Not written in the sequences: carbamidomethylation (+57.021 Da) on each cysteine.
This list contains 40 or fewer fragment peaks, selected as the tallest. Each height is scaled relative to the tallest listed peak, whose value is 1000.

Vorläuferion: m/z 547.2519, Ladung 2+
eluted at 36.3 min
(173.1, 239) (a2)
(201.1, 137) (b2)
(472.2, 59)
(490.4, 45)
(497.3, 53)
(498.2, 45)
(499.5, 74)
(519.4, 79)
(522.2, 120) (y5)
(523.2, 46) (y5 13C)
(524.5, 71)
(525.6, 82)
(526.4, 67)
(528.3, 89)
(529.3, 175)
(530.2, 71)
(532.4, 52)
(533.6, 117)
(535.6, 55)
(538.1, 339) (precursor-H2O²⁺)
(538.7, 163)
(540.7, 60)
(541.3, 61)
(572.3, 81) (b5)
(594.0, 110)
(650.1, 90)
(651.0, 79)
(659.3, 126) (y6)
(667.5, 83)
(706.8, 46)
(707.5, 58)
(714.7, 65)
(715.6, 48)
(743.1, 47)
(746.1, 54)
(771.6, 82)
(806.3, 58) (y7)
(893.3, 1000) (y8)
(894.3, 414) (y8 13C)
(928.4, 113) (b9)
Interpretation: SISFHPSGDF (confidence 99%)
Modifications: none; Matched intensity: 55%; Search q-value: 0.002; Specificity: one end was not made by the enzyme

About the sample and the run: The sample: run type: standard; material: synthetic tryptic peptide pool. The peptide ions were fragmented by CID; the mass spectrometer was Orbitrap Fusion ETD. Low-resolution MS/MS; allow 0.5 m/z on fragment masses. Source: synthetic peptides.